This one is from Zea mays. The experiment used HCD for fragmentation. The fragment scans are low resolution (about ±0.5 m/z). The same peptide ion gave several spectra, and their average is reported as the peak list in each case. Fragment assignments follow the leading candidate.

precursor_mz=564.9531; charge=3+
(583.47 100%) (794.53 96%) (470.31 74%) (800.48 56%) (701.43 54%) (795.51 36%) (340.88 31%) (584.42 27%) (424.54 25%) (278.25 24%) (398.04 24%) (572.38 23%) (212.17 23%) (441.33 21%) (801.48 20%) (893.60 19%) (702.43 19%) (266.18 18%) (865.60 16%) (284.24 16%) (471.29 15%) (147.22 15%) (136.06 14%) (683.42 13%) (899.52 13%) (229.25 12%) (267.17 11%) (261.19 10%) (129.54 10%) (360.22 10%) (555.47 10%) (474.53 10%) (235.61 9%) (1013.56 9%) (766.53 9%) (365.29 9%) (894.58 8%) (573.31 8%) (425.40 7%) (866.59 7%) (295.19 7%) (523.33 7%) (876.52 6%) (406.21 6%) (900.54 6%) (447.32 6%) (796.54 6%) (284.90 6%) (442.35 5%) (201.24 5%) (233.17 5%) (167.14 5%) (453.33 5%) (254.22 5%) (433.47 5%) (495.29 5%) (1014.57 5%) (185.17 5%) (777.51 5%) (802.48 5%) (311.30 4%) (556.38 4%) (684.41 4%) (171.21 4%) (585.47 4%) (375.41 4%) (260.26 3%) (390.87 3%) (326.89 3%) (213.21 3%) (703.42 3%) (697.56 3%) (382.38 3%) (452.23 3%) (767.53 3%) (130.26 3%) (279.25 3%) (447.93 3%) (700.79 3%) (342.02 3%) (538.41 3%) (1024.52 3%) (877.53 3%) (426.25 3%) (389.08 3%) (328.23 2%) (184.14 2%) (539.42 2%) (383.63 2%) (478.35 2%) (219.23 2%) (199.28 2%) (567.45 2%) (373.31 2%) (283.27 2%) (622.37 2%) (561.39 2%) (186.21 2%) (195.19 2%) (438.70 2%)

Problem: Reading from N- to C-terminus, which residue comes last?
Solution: Lysine (K)

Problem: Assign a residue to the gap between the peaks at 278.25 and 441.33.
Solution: Gap of 163.08 observed, consistent with residue mass 163.06 for tyrosine (Y).

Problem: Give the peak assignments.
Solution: 136.06: immonium Y, 147.22: y1, 254.22: b2, 260.26: y2-H2O, 261.19: y2-NH3, 278.25: y2, 340.88: b6(2+), 398.04: b7(2+), 441.33: y3, 447.32: b8(2+), 453.33: b4-NH3, 470.31: b4, 471.29: b4 13C, 561.39: b10(2+), 572.38: y4, 573.31: y4 13C, 583.47: b5, 584.42: b5 13C, 683.42: y5-H2O, 701.43: y5, 702.43: y5 13C, 794.53: b7, 795.51: b7 13C, 800.48: y6, 801.48: y6 13C, 893.60: b8, 894.58: b8 13C, 899.52: y7, 900.54: y7 13C, 1013.56: y8, 1014.57: y8 13C

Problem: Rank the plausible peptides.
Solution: PRTDLPNVVEMYMK
Conf.: 99%

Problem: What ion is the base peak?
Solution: It is b5 at m/z 583.47: the first 5 residues (PRTDL), charge 1+.

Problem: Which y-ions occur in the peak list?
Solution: y1, y2, y3, y4, y5, y6, y7 and y8.